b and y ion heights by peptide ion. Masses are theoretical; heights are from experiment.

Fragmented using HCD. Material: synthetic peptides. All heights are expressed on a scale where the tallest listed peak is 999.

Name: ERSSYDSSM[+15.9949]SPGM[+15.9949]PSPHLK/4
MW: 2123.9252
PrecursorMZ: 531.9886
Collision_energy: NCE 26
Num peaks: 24
147.113 200 y1
260.197 74 y2
327.173 66 y9^3
339.700 278 y6^2
356.183 47 y10^3
369.656 79 b6^2
405.195 56 y11^3
413.172 72 b7^2
413.218 49 y7^2
434.206 94 y12^3
456.688 69 b8^2
460.215 198 b4
490.255 855 y9^2
494.309 529 y4
533.771 999 y10^2
607.289 456 y11^2
623.278 238 b5
650.805 86 y12^2
678.393 976 y6
694.321 163 y13^2
738.305 706 b6
825.337 298 b7
912.369 229 b8
979.503 165 y9

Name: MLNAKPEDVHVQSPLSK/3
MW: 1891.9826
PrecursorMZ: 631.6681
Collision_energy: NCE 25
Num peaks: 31
147.113 69 y1
234.145 87 y2
245.132 99 b2
359.175 104 b3
430.212 97 b4
444.282 34 y4
448.253 184 y8^2
497.788 999 y9^2
531.314 65 y5
555.301 25 y10^2
558.307 43 b5
568.282 206 b10^2
617.816 102 b11^2
619.822 10 y11^2
659.372 153 y6
668.349 391 y12^2
681.845 46 b12^2
725.361 56 b13^2
732.396 125 y13^2
758.441 197 y7
767.915 84 y14^2
773.888 10 b14^2
824.936 199 y15^2
830.430 82 b15^2
873.946 36 b16^2
881.478 47 y16^2
895.500 21 y8
899.429 370 b8
998.498 62 b9
1135.556 7 b10
1335.690 25 y12

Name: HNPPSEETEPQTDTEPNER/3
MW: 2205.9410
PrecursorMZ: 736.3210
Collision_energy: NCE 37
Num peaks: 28
175.119 182 y1
252.109 408 b2
258.132 13 y4^2
304.162 30 y2
331.648 15 b6^2
349.162 40 b3
396.170 16 b7^2
418.204 37 y3
446.215 33 b4
446.693 25 b8^2
481.215 48 y8^2
515.257 999 y4
533.247 99 b5
545.244 15 y9^2
593.770 224 y10^2
644.300 215 y5
658.292 26 y11^2
662.289 177 b6
745.348 609 y6
791.332 206 b7
860.374 351 y7
892.380 108 b8
961.422 737 y8
978.427 29 y17^2
1021.422 315 b9
1089.481 145 y9
1186.533 433 y10
1246.533 18 b11

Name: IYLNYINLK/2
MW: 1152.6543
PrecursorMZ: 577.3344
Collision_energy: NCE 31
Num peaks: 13
147.113 69 y1
260.197 61 y2
277.155 506 b2
374.240 264 y3
390.239 31 b3
487.324 158 y4
504.282 53 b4
650.387 234 y5
667.345 15 b5
764.430 517 y6
877.514 999 y7
894.472 12 b7
1040.578 356 y8

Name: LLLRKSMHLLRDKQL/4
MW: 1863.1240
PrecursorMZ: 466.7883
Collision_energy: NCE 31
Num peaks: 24
132.102 175 y1
227.175 75 b2
260.160 22 y2
388.255 21 y3
414.233 39 y10^3
443.279 33 y7^2
490.297 133 b8^2
492.966 35 b12^3
508.965 93 y12^3
511.809 68 y8^2
535.664 142 b13^3
546.659 775 y13^3
546.839 38 b9^2
578.350 189 b14^3
584.354 999 y14^3
620.845 36 y10^2
624.456 33 b5
659.383 37 y5
738.945 25 b12^2
762.943 32 y12^2
772.468 59 y6
802.993 56 b13^2
842.528 16 b7
885.552 54 y7

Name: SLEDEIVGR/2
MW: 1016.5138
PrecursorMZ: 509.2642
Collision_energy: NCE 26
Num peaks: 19
175.119 12 y1
201.123 446 b2
222.650 1 y4^2
232.140 185 y2
287.171 2 y5^2
330.166 81 b3
331.209 194 y3
409.206 43 y7^2
444.293 162 y4
445.193 39 b4
465.748 45 y8^2
573.336 145 y5
574.235 44 b5
687.320 26 b6
688.362 454 y6
786.388 11 b7
817.405 999 y7
843.409 1 b8
930.489 7 y8

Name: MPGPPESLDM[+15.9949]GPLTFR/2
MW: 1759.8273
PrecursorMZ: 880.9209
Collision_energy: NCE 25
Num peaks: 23
175.119 65 y1
229.101 33 b2
286.122 20 b3
322.187 67 y2
383.175 33 b4
423.235 58 y3
609.270 30 b6
633.372 32 y5
689.837 37 y12^2
690.393 82 y6
696.302 21 b7
738.364 825 y13^2
766.874 965 y14^2
809.386 27 b8
815.401 999 y15^2
837.429 219 y7
924.413 167 b9
952.456 75 y8
1065.540 75 y9
1152.572 94 y10
1378.667 241 y12
1475.720 31 y13
1532.741 201 y14

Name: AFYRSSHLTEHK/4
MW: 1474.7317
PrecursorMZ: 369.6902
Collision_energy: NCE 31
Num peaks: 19
147.113 555 y1
207.111 44 y3^2
219.113 163 b2
284.172 999 y2
313.158 62 b5^2
314.177 62 y5^2
382.706 47 y6^2
413.214 148 y3
419.883 256 y10^3
425.204 56 b7^2
468.905 235 y11^3
469.738 35 y8^2
514.262 615 y4
532.270 37 b9^2
538.277 85 b4
625.309 38 b5
627.346 364 y5
629.320 108 y10^2
712.341 51 b6

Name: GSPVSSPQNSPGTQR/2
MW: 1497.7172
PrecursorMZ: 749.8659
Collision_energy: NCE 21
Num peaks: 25
175.119 29 y1
242.114 47 b3
303.178 20 y2
341.182 135 b4
428.214 123 b5
492.746 54 y9^2
515.246 158 b6
536.263 36 y10^2
558.299 194 y5
579.779 60 y11^2
612.299 7 b7
645.331 83 y6
677.839 999 y13^2
721.355 9 y14^2
740.357 26 b8
759.374 38 y7
854.400 36 b9
887.433 12 y8
941.432 93 b10
984.486 536 y9
1071.518 182 y10
1158.550 252 y11
1196.554 12 b13
1257.618 17 y12
1324.613 18 b14

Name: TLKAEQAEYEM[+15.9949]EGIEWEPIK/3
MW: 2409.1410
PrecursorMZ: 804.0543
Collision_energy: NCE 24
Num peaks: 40
147.113 174 y1
215.139 120 b2
260.197 66 y2
343.234 51 b3
357.250 881 y3
414.271 89 b4
436.230 86 b8^2
486.292 264 y4
517.761 56 b9^2
543.314 155 b5
582.283 99 b10^2
624.302 294 y10^2
655.800 228 b11^2
671.372 200 b6
672.372 520 y5
688.824 59 y11^2
720.322 218 b12^2
742.409 231 b7
748.832 158 b13^2
770.355 164 y12^2
801.414 999 y6
805.374 91 b14^2
834.877 50 y13^2
869.896 95 b15^2
870.395 149 y14^2
871.452 609 b8
914.498 268 y7
962.935 65 b16^2
971.520 900 y8
1027.457 75 b17^2
1034.515 283 b9
1098.512 121 y18^2
1100.562 411 y9
1132.525 42 b19^2
1163.558 244 b10
1247.598 331 y10
1310.593 46 b11
1376.640 145 y11
1496.657 58 b13
1539.704 50 y12

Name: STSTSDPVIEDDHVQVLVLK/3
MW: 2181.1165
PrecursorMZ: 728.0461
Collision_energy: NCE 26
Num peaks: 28
147.113 83 y1
189.087 455 b2
260.197 126 y2
276.119 23 b3
359.265 57 y3
377.167 23 b4
468.305 15 y8^2
472.349 48 y4
525.819 33 y9^2
571.418 14 y5
579.226 29 b6
647.854 28 y11^2
699.476 60 y6
704.396 177 y12^2
753.930 41 y13^2
798.545 19 y7
802.456 999 y14^2
806.360 19 b15^2
859.970 339 y15^2
903.486 461 y16^2
935.604 23 y8
954.010 277 y17^2
997.526 614 y18^2
1050.631 21 y9
1165.658 54 y10
1294.700 91 y11
1407.784 60 y12
1603.905 21 y14